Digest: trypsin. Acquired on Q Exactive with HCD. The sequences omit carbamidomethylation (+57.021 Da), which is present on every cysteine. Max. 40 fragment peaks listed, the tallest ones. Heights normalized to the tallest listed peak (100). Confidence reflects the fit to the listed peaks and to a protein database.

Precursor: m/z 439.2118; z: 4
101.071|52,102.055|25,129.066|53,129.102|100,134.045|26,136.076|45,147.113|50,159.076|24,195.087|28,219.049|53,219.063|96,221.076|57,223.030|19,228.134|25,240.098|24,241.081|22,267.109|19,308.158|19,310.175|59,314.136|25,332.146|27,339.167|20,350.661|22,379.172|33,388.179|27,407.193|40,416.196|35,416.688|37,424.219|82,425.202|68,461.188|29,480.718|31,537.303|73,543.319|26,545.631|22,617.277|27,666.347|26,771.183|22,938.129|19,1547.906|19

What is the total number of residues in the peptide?
The peptide is 16 residues long.

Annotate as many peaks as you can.
Imm-Q (101.071); Imm-E (102.055); y1-H2O (129.102); Imm-Y (136.076); y1 (147.113); internal-GT (159.076); b2 (195.087); internal-IN (228.134); internal-HE (267.109); y2 (310.175); b3-H2O (314.136); b3 (332.146); b7-H2O++ (350.661); b8-H2O++ (379.172); b8++ (388.179); y3-NH3 (407.193); b9++ (416.688); y3 (424.219); b4 (461.188); b10++ (480.718); y4 (537.303); b6 (617.277); y5 (666.347)

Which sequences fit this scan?
GHHEVGTGGQQEINYK (confidence 99%)

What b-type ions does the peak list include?
b2, b3, b4, b6, b8, b9 and b10.

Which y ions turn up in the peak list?
y1, y2, y3, y4 and y5.

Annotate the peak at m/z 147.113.
m/z 147.113 is labelled y1, which refers to the last residue (K), charge 1+.